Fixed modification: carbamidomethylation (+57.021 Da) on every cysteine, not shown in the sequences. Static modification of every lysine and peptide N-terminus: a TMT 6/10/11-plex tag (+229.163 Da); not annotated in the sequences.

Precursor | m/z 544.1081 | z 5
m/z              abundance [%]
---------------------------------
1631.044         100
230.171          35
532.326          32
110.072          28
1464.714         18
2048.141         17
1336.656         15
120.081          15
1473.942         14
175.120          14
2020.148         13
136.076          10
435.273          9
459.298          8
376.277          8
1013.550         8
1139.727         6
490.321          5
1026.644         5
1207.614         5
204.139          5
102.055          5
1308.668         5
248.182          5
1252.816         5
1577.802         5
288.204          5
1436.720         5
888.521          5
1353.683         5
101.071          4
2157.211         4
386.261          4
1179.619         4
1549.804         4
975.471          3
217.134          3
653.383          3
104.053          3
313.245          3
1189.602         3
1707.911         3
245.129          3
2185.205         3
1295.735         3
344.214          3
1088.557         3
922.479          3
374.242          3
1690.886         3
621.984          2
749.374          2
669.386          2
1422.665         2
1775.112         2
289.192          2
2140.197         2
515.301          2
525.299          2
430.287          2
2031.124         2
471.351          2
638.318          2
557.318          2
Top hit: NYMQRPSTEQLLKHPFIR
Match confidence: 99%
Alternative assignments: none in contention
Molecular formula: C117[13C]8H200N32[15N]2O31S | Error: -0.3 ppm | From protein: Mitogen-activated protein kinase kinase kinase kinase 4 (MAP4K4, O95819) | Protein positions: 273-290
Interpreted peaks: immonium Q at 101.071, immonium E at 102.055, immonium M at 104.053, immonium H at 110.072, immonium F at 120.081, immonium Y at 136.076, y1 at 175.120, PF-CO internal at 217.134, cleaved tag at 230.171, PF internal at 245.129, y2 at 288.204, b1 at 344.214, y3 at 435.273, LK internal at 471.351, y4-NH3 at 515.301, y4 at 532.326, b3 at 638.318, y5 at 669.386, b5 at 922.479, y6 at 1026.644, b7-H2O at 1088.557, y7 at 1139.727, a8 at 1179.619, b8-H2O at 1189.602, b8 at 1207.614, y8 at 1252.816, a9 at 1308.668, b9 at 1336.656, a10 at 1436.720, b10 at 1464.714, a11 at 1549.804, b11 at 1577.802, b12 at 1690.886, a13 at 2020.148, b13-NH3 at 2031.124, b13 at 2048.141, a14 at 2157.211, b14 at 2185.205

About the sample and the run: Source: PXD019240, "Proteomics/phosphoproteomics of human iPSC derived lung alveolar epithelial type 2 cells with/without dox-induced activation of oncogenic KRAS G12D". This one is from Homo sapiens. Sample conditions: strain: iPSC line with NKX2-1 GFP and SFTPC tdTomato reporters; material: iPSC-derived alveolar epithelial type 2 cells; genotype: doxycycline-inducible KRAS G12D in AAVS1; extract: whole proteome; tmt mix: doxycycline vs vehicle. For digestion, trypsin was used. Spectra from Q Exactive HF-X. Peaks come from MaxQuant's processed lists, in which most multiply charged fragments are given as 1+.